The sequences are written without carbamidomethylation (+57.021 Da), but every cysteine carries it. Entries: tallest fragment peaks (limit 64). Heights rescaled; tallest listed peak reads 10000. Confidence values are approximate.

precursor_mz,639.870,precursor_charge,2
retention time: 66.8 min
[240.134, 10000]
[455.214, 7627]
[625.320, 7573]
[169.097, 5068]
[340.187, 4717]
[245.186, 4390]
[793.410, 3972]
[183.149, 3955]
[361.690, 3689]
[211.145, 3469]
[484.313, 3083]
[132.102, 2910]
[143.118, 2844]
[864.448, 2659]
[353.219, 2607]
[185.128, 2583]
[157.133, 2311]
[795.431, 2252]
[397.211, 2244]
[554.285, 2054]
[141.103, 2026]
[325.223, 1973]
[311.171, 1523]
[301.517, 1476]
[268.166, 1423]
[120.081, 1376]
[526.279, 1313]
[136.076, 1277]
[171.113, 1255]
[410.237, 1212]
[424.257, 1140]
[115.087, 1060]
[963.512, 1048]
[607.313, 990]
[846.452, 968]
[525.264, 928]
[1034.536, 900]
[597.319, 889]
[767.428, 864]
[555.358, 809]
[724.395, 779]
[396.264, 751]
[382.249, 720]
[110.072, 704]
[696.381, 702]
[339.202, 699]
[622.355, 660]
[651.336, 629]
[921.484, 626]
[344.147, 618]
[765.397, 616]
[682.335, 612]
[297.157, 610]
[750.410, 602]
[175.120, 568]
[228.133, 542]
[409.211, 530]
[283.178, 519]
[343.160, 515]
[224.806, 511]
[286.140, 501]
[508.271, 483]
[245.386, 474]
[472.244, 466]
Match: GLPLEDVAPAALL, probability 0.99
Mods: none
Chemical formula: C59H99N13O18
Calculated monoisotopic mass: 1277.7231 Da
Matched intensity: 51%
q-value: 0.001
Protein match: Small ribosomal subunit protein uS5 (rpsE, A0ABY6IA55)
Location: 181-193
Protein's organism: Streptomyces peucetius
Observed mass: 1277.725 Da
Residues whose order the peaks leave open: G1-L2, L4-D6, P9-A10
Identified fragments: 132.102 -> y1 | 143.118 -> a2 | 171.113 -> b2 | 240.134 -> APA internal | 245.186 -> y2 | 268.166 -> b3 | 286.140 -> DVA internal | 311.171 -> APAA internal | 339.202 -> VAPA internal | 340.187 -> PLE internal | 344.147 -> EDV internal | 353.219 -> PAAL internal | 455.214 -> PLED internal | 484.313 -> y5 | 554.285 -> PLEDV internal | 555.358 -> y6 | 607.313 -> b6-H2O | 625.320 -> b6 | 724.395 -> b7 | 767.428 -> a8 | 795.431 -> b8 | 963.512 -> b10

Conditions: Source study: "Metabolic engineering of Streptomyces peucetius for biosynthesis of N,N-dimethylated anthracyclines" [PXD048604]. This one is from Streptomyces peucetius subsp. caesius. Enzyme: trypsin. Data were collected with HCD fragmentation on Q Exactive HF.